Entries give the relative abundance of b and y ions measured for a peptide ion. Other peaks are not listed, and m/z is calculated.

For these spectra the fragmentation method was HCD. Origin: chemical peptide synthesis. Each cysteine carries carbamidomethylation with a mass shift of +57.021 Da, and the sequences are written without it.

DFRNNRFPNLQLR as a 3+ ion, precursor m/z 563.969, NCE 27
<pre>
- 175.119:75% "y1"
- 370.724:25% "y6^2"
- 402.199:75% "b6^2"
- 579.331:25% "y9^2"
- 636.352:50% "y10^2"
- 637.823:25% "b10^2"
- 701.852:75% "b11^2"
- 740.441:100% "y6"
- 758.394:75% "b12^2"
</pre>

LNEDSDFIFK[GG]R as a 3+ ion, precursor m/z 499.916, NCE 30
<pre>
- 175.119:11% "y1"
- 228.134:8% "b2"
- 282.666:9% "y3^2"
- 339.208:6% "y4^2"
- 357.177:2% "b3"
- 417.257:20% "y2"
- 472.204:4% "b4"
- 564.325:100% "y3"
- 635.807:2% "y9^2"
- 674.263:11% "b6"
- 677.409:29% "y4"
- 692.828:2% "y10^2"
- 821.331:8% "b7"
- 824.478:9% "y5"
- 939.505:6% "y6"
- 1026.537:6% "y7"
- 1141.564:5% "y8"
</pre>

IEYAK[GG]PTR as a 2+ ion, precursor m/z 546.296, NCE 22
<pre>
- 175.119:5% "y1"
- 243.134:74% "b2"
- 373.219:42% "y3"
- 425.233:85% "y6^2"
- 477.234:13% "b4"
- 489.754:19% "y7^2"
- 615.357:24% "y4"
- 686.394:34% "y5"
- 719.372:27% "b5"
- 849.458:100% "y6"
- 978.500:13% "y7"
</pre>

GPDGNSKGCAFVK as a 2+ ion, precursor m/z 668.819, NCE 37
<pre>
- 147.113:100% "y1"
- 155.081:43% "b2"
- 246.181:58% "y2"
- 270.108:51% "b3"
- 327.130:19% "b4"
- 393.250:22% "y3"
- 441.173:15% "b5"
- 464.287:13% "y4"
- 472.698:8% "b10^2"
- 534.269:17% "y10^2"
- 546.232:6% "b11^2"
- 624.317:7% "y5"
- 640.309:11% "y12^2"
- 656.300:7% "b7"
- 681.339:56% "y6"
- 713.321:8% "b8"
- 809.434:27% "y7"
- 873.352:6% "b9"
- 896.466:34% "y8"
- 944.389:32% "b10"
- 1010.509:10% "y9"
- 1067.530:17% "y10"
- 1091.458:28% "b11"
- 1182.557:25% "y11"
- 1190.526:7% "b12"
</pre>

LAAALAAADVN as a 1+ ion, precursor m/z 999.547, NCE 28
<pre>
- 185.128:4% "b2"
- 256.166:23% "b3"
- 327.203:71% "b4"
- 418.193:1% "y4"
- 440.287:62% "b5"
- 489.230:3% "y5"
- 511.324:100% "b6"
- 560.267:6% "y6"
- 582.361:88% "b7"
- 653.398:37% "b8"
- 673.352:3% "y7"
- 768.425:64% "b9"
- 867.493:14% "b10"
</pre>

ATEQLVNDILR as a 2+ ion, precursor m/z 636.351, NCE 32
<pre>
- 173.092:14% "b2"
- 175.119:13% "y1"
- 288.203:10% "y2"
- 302.135:5% "b3"
- 401.287:18% "y3"
- 430.193:13% "b4"
- 485.788:2% "y8^2"
- 516.314:13% "y4"
- 543.277:8% "b5"
- 630.357:74% "y5"
- 642.346:2% "b6"
- 729.425:100% "y6"
- 842.509:67% "y7"
- 970.568:31% "y8"
- 1099.611:17% "y9"
</pre>

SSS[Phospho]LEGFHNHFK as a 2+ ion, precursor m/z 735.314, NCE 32
<pre>
- 147.113:30% "y1"
- 175.071:12% "b2"
- 294.181:50% "y2"
- 342.070:9% "b3"
- 431.240:25% "y3"
- 443.720:18% "y7^2"
- 508.241:20% "y8^2"
- 545.283:29% "y4"
- 564.783:45% "y9^2"
- 648.282:8% "y10^2"
- 682.342:47% "y5"
- 829.410:18% "y6"
- 886.432:100% "y7"
- 1015.474:59% "y8"
- 1128.558:61% "y9"
</pre>

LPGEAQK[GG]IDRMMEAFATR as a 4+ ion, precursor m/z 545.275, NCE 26
<pre>
- 211.144:5% "b2"
- 247.640:11% "y4^2"
- 276.167:8% "y2"
- 283.158:2% "y5^2"
- 347.204:24% "y3"
- 419.725:7% "b7^2"
- 468.245:2% "b5"
- 476.267:2% "b8^2"
- 494.272:23% "y4"
- 528.266:5% "y12^3"
- 538.597:8% "b13^3"
- 556.771:3% "y9^2"
- 562.276:7% "b14^3"
- 565.309:16% "y5"
- 594.631:3% "y14^3"
- 596.304:2% "b6"
- 614.284:20% "y10^2"
- 637.645:2% "y15^3"
- 656.652:20% "y16^3"
- 670.826:22% "y11^2"
- 677.351:5% "b11^2"
- 689.003:100% "y17^3"
- 694.352:8% "y6"
- 742.871:6% "b12^2"
- 791.895:4% "y12^2"
- 807.392:12% "b13^2"
- 842.911:17% "b14^2"
- 891.443:3% "y14^2"
- 984.475:2% "y16^2"
</pre>

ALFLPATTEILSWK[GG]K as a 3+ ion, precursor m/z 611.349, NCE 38
<pre>
- 147.113:10% "y1"
- 185.128:84% "b2"
- 332.197:79% "b3"
- 388.227:2% "y5^2"
- 389.251:100% "y2"
- 445.281:5% "b4"
- 542.334:2% "b5"
- 575.330:52% "y3"
- 662.362:96% "y4"
- 694.383:19% "y11^2"
- 775.446:62% "y5"
- 888.530:30% "y6"
- 944.509:3% "b9"
- 1017.573:18% "y7"
- 1118.620:17% "y8"
- 1219.668:22% "y9"
- 1290.705:13% "y10"
- 1387.758:6% "y11"
</pre>

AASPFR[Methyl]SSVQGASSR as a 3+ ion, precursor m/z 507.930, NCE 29
<pre>
- 143.081:24% "b2"
- 175.119:3% "y1"
- 230.114:10% "b3"
- 262.151:4% "y2"
- 303.154:3% "y6^2"
- 349.183:9% "y3"
- 352.688:1% "y7^2"
- 420.220:7% "y4"
- 477.242:56% "y5"
- 605.300:31% "y6"
- 646.839:100% "y12^2"
- 690.355:94% "y13^2"
- 704.369:2% "y7"
- 725.873:12% "y14^2"
- 818.416:5% "b8"
- 878.433:2% "y9"
- 917.484:8% "b9"
</pre>

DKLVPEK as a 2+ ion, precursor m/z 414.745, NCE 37
<pre>
- 147.113:49% "y1"
- 244.129:15% "b2"
- 276.155:14% "y2"
- 357.213:6% "b3"
- 373.208:100% "y3"
- 456.282:5% "b4"
- 472.277:17% "y4"
</pre>

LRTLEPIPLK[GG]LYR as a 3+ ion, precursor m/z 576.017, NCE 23
<pre>
- 175.119:1% "y1"
- 307.187:2% "b5^2"
- 338.182:3% "y2"
- 355.713:50% "b6^2"
- 412.255:10% "b7^2"
- 451.266:3% "y3"
- 452.274:100% "y6^2"
- 460.782:3% "b8^2"
- 484.324:2% "b4"
- 557.343:4% "y8^2"
- 613.367:19% "b5"
- 638.393:1% "b10^2"
- 693.404:4% "y4"
- 694.935:1% "b11^2"
- 710.420:8% "b6"
- 806.488:3% "y5"
- 823.504:35% "b7"
- 903.541:43% "y6"
</pre>

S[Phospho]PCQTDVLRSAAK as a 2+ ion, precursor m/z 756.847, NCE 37
<pre>
- 147.113:13% "y1"
- 218.150:12% "y2"
- 265.058:1% "b2"
- 289.187:3% "y3"
- 376.219:6% "y4"
- 425.089:5% "b3"
- 532.320:12% "y5"
- 544.807:5% "y10^2"
- 624.822:10% "y11^2"
- 645.404:15% "y6"
- 673.348:22% "y12^2"
- 744.473:30% "y7"
- 859.500:23% "y8"
- 960.547:59% "y9"
- 1088.606:100% "y10"
- 1248.636:16% "y11"
</pre>

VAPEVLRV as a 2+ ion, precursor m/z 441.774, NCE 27
<pre>
- 171.113:6% "b2"
- 356.721:100% "y6^2"
- 387.271:2% "y3"
- 392.240:3% "y7^2"
- 486.340:9% "y4"
- 615.382:7% "y5"
- 712.435:18% "y6"
- 783.472:1% "y7"
</pre>